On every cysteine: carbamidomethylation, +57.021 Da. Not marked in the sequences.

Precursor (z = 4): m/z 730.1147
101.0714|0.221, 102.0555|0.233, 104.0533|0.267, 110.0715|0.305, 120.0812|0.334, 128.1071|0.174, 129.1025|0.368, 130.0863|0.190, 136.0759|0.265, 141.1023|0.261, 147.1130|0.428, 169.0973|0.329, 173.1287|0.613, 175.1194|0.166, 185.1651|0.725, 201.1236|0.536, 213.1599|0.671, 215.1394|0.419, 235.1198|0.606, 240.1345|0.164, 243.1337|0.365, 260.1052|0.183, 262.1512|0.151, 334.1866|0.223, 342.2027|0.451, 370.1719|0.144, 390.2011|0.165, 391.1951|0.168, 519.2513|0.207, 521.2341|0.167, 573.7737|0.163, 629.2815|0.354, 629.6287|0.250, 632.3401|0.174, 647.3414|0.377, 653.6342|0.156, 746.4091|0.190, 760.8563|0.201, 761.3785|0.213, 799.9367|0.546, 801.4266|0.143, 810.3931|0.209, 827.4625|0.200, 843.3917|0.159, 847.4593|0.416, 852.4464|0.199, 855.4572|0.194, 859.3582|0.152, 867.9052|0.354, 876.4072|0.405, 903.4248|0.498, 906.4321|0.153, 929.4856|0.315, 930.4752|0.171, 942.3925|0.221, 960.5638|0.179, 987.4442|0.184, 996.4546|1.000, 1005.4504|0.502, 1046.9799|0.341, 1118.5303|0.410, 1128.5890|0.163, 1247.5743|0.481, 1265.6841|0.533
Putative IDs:
- PASNMQTETVMQPHVPHAITVSVANEK isolated at M+1 | high
PTMs: none
Monoisotopic mass: 2915.4270 Da
Matched intensity: 33%
Bond coverage: 12 of 26
From protein: Kinesin-like protein KIF23 (KIF23, Q02241)
Protein positions: 824-850
Protein's organism: Homo sapiens
Ions assigned: y1 147.1130; y3 390.2011; y6 647.3414; y7 746.4091; y8 847.4593; y12 1265.6841; y15²⁺ 799.9367; y17²⁺ 929.4856; b2 169.0973; b4 370.1719; b6 629.2815; b8 859.3582; y1-H2O 129.1025; y1-NH3 130.0863; y16-NH3²⁺ 855.4572; b9-H2O 942.3925; a2 141.1023; int(PHV) 334.1866; imm Q 101.0714; imm E 102.0555; imm M 104.0533; imm H 110.0715

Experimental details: The sample was taken from Homo sapiens. Conditions of this sample: material: cell line; strain: A2780. The proteins were cleaved with trypsin. Fragmentation was carried out by HCD.